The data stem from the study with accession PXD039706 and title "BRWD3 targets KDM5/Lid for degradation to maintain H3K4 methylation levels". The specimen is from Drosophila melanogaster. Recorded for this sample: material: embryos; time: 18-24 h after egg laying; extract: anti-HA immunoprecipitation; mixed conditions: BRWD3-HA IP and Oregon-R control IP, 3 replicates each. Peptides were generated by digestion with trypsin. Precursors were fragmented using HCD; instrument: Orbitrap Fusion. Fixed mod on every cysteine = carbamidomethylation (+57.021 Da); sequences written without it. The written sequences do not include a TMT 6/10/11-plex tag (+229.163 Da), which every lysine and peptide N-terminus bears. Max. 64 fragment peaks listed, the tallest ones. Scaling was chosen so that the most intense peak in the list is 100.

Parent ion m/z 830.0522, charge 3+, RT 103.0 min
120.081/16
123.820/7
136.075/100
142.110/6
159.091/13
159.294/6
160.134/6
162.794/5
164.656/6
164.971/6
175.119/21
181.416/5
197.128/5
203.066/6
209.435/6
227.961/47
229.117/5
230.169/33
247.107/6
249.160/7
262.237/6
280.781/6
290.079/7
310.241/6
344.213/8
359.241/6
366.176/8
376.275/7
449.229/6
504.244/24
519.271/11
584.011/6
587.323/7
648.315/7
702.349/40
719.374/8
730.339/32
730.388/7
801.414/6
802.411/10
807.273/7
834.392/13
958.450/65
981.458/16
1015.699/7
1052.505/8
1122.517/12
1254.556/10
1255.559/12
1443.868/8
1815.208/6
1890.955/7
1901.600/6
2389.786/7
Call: NCPEVEYLSDAFWECLAR [almost certain]
Mods: only the fixed ones
Elemental formula: C107[13C]4H163N26[15N]O34S2
Mass error: -2.2 ppm
Bonds covered: 12 of 17
Neutral mass: 2487.135 Da
Order taken from the database: P3-E4, V5-E6, Y7-L8, S9-D10, L16-A17
Peak identities: 120.081 [imm. F], 136.075 [imm. Y], 159.091 [imm. W], 175.119 [y1], 203.066 [internal SD], 229.117 [internal EV], 230.169 [intact tag], 290.079 [internal EC], 344.213 [b1], 359.241 [y3], 504.244 [b2], 519.271 [y4], 648.315 [y5], 702.349 [a4], 730.339 [b4], 834.392 [y6], 958.450 [b6], 981.458 [y7], 1052.505 [y8], 1254.556 [y10], 1255.559 [y10 13C]